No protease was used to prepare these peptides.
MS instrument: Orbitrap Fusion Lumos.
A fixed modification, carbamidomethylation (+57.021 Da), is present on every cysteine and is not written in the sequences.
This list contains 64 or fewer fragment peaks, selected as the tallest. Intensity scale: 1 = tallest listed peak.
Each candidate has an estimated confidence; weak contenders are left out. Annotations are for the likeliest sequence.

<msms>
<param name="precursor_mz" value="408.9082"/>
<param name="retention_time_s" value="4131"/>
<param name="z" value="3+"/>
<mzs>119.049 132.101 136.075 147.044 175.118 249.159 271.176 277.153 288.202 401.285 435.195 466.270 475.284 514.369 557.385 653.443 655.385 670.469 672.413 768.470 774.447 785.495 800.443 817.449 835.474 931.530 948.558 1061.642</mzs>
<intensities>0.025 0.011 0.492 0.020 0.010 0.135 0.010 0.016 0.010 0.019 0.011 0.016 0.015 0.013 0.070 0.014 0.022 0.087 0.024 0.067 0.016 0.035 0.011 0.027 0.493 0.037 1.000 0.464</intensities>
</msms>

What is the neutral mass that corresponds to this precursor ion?
Neutral mass = 3 × (m/z − 1.00728) = 1223.703 Da.

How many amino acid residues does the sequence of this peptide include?
Its length is 9 residues.

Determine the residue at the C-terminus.
L/I = leucine or isoleucine.

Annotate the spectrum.
y1: 132.10
y2: 288.20
y3: 401.29
y4: 514.37
y5: 670.47
y6: 785.50
y7: 948.56
y8: 1061.64
b2: 277.15
y2-NH3: 271.18
y5-NH3: 653.44
y6-NH3: 768.47
y7-NH3: 931.53
y7-NH3++: 466.27
a2: 249.16
int. YDR: 435.20
Y immonium: 136.08

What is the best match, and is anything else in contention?
YLYDRLLRI, probability 99%

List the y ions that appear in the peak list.
y1, y2, y3, y4, y5, y6, y7 and y8.

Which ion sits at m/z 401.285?
That's y3 at m/z 401.285, in other words the last 3 residues (LRI), charge 1+.

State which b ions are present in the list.
b2.

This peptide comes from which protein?
DNA replication complex GINS protein PSF1 (GINS1, Q14691, Homo sapiens), residues 79 to 87.